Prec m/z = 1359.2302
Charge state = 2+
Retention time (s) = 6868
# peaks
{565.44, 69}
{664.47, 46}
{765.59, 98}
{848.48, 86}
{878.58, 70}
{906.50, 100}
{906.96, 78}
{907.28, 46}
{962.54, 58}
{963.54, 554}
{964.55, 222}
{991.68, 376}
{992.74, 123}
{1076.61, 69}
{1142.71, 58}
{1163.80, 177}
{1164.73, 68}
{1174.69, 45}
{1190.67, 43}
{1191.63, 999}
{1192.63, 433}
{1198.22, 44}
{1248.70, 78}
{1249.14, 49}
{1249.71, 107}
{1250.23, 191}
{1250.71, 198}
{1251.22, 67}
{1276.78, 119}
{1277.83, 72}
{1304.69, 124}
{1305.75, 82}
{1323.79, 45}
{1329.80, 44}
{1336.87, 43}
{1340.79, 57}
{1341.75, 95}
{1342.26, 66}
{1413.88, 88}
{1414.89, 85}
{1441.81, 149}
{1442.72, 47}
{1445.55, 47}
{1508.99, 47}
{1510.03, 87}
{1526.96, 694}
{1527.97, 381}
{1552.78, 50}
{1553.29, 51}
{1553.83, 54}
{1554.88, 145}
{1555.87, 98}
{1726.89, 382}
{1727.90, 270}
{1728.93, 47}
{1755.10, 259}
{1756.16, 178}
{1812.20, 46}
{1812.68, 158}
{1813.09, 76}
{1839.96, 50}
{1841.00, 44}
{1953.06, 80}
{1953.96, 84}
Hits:
1) (itraq8)-EREEDIDLHLGDILTVNK(itraq8) 0.99
PTMs: an iTRAQ 8-plex tag on the N-terminus and an iTRAQ 8-plex tag on K18 | Formula: C104[13C]14H197N31[15N]2O39 | Calculated monoisotopic mass: 2716.4857 Da | Error: -14.7 ppm | From protein: Phosphatidylinositol 3-kinase regulatory subunit alpha (Pik3r1, P26450) | Order taken from the database: R2-E4, G11-D12, N17-K18
Peak annotations:
b7 1191.63
y11 1526.96
b5 963.54
b7 iso1 1192.63
b12 1726.89
y11 iso1 1527.97
y6 991.68
b12 iso1 1727.90
y13 1755.10
b5 iso1 964.55
y13 iso1 1756.16
y8 1163.80
b9 1441.81
b10 1554.88
b8 1304.69
y6 iso1 992.74
y9 or a8 1276.78
y4 765.59
b10 iso1 1555.87
y10 1413.88
y11-NH3 1510.03
b4 848.48
y10 iso1 1414.89
b14 iso1 1953.96
b8 iso1 1305.75
b14 1953.06
y5 878.58
b6 1076.61
y2 565.44
y8 iso1 1164.73
y17^2+ 1142.71
b13 1839.96
b9 iso1 1442.72
y11-H2O 1508.99
y3 664.47
b7-NH3 1174.69
b13 iso1 1841.00

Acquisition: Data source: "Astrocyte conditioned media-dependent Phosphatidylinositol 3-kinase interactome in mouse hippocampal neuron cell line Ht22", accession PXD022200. The specimen is from Mus musculus. Sample conditions: strain: Ht22; material: cells; extract: PI3K p85 immunoprecipitate; mixed channels: astrocyte conditioned media x3, cell-free media x3, blocking-peptide negative control. The peptides result from digestion with trypsin. MS/MS on Orbitrap Fusion, fragmentation by CID. Low-resolution MS/MS; allow 0.5 m/z on fragment masses.